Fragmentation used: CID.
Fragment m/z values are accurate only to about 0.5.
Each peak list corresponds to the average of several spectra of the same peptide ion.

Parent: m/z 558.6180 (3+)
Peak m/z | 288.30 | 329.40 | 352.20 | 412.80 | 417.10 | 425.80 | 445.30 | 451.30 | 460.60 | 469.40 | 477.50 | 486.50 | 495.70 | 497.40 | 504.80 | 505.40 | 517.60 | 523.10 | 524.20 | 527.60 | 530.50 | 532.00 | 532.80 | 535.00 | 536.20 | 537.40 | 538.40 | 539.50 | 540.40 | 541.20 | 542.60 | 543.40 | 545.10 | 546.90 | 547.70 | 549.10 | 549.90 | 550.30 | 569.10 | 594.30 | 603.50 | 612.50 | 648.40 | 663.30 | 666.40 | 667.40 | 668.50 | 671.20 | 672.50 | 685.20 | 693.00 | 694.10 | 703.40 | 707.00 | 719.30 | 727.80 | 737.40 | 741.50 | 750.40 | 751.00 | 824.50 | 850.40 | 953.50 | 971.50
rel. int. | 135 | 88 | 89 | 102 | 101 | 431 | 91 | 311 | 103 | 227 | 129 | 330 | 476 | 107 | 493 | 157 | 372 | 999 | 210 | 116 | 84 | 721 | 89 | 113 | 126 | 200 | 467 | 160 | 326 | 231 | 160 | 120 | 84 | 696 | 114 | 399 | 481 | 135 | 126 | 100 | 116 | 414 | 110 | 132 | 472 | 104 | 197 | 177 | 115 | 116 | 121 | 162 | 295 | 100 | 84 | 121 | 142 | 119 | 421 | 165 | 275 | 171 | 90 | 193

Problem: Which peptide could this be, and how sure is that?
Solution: {"RPANTYFSAQSYLR": 0.99}

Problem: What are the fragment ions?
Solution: y2+ = 288.30; b6++ = 352.20; y7++ = 412.80; b7++ = 425.80; y3+ = 451.30; b8++ = 469.40; y8++ = 486.50; b9++ = 504.80; y4+ = 538.40; y4+ 13C = 539.50; b5+ = 540.40; b10++ = 569.10; b11-H2O++ = 603.50; b11++ = 612.50; y5-H2O+ = 648.40; y5+ = 666.40; y5+ 13C = 667.40; b12++ = 694.10; b6+ = 703.40; y6+ = 737.40; b13++ = 750.40; y7+ = 824.50; b7+ = 850.40; y8+ = 971.50